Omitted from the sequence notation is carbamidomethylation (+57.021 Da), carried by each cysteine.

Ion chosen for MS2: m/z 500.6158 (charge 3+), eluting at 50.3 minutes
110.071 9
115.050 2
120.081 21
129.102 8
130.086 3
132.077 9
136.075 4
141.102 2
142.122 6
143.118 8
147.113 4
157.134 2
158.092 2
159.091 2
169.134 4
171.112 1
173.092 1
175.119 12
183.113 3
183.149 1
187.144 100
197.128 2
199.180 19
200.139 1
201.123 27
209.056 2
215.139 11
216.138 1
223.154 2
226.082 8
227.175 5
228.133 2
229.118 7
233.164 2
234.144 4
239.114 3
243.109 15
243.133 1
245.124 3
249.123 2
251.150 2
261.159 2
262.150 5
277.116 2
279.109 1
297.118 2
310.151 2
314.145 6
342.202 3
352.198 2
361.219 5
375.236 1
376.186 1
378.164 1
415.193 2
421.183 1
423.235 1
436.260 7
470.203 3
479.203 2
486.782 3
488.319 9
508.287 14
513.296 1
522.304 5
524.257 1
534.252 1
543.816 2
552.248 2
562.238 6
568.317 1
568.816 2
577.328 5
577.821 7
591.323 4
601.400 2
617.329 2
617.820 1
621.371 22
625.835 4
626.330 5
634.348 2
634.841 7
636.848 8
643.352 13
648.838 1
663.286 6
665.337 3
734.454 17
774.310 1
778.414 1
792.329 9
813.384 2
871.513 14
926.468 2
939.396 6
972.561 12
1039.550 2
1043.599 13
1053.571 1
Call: TINQATHLLFVSR
P(correct): 0.99
Mods: none | Chemical formula: C67H110N20O19 | Bond coverage: 10 of 12 | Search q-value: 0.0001 | Protein match: Phosphate-specific transport system accessory protein PhoU (Moth_0115, Q2RM85) | Residues: 193-205 | Order not shown by the fragments: T1-I2, N3-Q4
Fragment assignments: y1 = 175.119 | y2 = 262.150 | y3 = 361.219 | y4 = 508.287 | y5 = 621.371 | y6 = 734.454 | y7 = 871.513 | y7^2 = 436.260 | y8 = 972.561 | y8^2 = 486.782 | y9 = 1043.599 | y9^2 = 522.304 | y11^2 = 643.352 | b2 = 215.139 | y1-NH3 = 158.092 | y2-NH3 = 245.124 | y9-H2O^2 = 513.296 | y10-H2O^2 = 577.328 | y10-NH3^2 = 577.821 | y11-H2O^2 = 634.348 | y11-NH3^2 = 634.841 | b2-H2O = 197.128 | a2 = 187.144 | internal AT = 173.092 | internal LL-CO = 199.180 | internal IN-CO = 200.139 | internal HL-CO = 223.154 | internal LL = 227.175 | internal IN = 228.133 | internal LF-CO = 233.164 | internal TH = 239.114 | internal NQ = 243.109 | internal HL = 251.150 | internal LF = 261.159 | internal ATH = 310.151 | internal NQA = 314.145 | internal THL = 352.198 | internal NQAT = 415.193 | internal ATHL = 423.235 | imm. H = 110.071 | imm. F = 120.081

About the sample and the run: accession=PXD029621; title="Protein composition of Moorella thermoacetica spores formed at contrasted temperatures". Sample: Moorella thermoacetica ATCC 39073. The sample: strain: ATCC 39073; material: spores; treatment: sporulation at 55 °C; medium: meat liver agar; extract: total spore protein extract. enzyme=trypsin. The instrument was Exactive Plus, and the fragmentation method was HCD.